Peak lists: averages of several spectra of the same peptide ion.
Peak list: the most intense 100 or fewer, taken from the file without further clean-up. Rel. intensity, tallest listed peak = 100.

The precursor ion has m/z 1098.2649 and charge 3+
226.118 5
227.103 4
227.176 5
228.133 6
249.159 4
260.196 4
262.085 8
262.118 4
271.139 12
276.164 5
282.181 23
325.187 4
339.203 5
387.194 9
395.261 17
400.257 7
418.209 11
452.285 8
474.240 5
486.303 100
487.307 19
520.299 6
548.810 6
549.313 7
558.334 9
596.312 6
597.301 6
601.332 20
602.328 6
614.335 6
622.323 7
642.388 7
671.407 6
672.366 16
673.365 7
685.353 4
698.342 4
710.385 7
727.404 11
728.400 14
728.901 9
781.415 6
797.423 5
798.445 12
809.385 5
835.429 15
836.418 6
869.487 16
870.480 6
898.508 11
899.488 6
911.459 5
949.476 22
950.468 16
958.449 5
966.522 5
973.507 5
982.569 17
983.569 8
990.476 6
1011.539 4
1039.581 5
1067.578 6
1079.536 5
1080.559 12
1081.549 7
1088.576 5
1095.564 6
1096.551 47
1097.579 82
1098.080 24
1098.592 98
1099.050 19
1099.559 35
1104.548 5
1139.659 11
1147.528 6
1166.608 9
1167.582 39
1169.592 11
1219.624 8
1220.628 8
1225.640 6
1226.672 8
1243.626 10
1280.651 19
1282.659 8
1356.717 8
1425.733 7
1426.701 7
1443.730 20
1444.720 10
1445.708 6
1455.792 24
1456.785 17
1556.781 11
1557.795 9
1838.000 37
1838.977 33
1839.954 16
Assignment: QAAFPVIAAIGGM[Oxidation]IVPALLYLAFNYADPITR (confidence 99%)
Modified residues: oxidation on M13
Chemical formula: C156H242N36O40S
Intensity explained: 59%
Bond coverage: 22 of 30
Protein match: Na(+)/H(+) antiporter NhaA (nhaA, P13738)
Protein positions: 93-123
Species: Escherichia coli
Residues whose order the peaks leave open: Q1-A3, P5-V6, G12-M13, P16-L18, P28-I29, T30-R31
Identified fragments: 276.164 = y2, 486.303 = y4, 601.332 = y5, 672.366 = y6, 835.429 = y7, 949.476 = y8, 1096.551 = y9, 1167.582 = y10, 1280.651 = y11, 1443.730 = y12, 1556.781 = y13, 1838.000 = y16, 271.139 = b3, 418.209 = b4, 614.335 = b6, 727.404 = b7, 798.445 = b8, 869.487 = b9, 982.569 = b10, 1039.581 = b11, 1243.626 = b13, 1356.717 = b14, 1455.792 = b15, 1079.536 = y9-NH3, 1425.733 = y12-H2O, 1426.701 = y12-NH3, 596.312 = b6-H2O, 597.301 = b6-NH3, 710.385 = b7-NH3, 781.415 = b8-NH3, 1225.640 = b13-H2O, 227.176 = int LL, 228.133 = int IGG, 262.085 = int GGM[Oxidation], 262.118 = int FN, 282.181 = int PAL, 395.261 = int PALL, 452.285 = int PVIAA, 558.334 = int PALLY, 671.407 = int PALLYL, 487.307 = y4 13C, 602.328 = y5 13C, 673.365 = y6 13C, 836.418 = y7 13C, 870.480 = b9 13C, 950.468 = y8 13C, 983.569 = b10 13C, 1444.720 = y12 13C, 1445.708 = y12 13C2, 1456.785 = b15 13C, 1557.795 = y13 13C, 1838.977 = y16 13C, 1839.954 = y16 13C2

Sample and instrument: The sample is from Escherichia coli. Note that fragmentation was by HCD.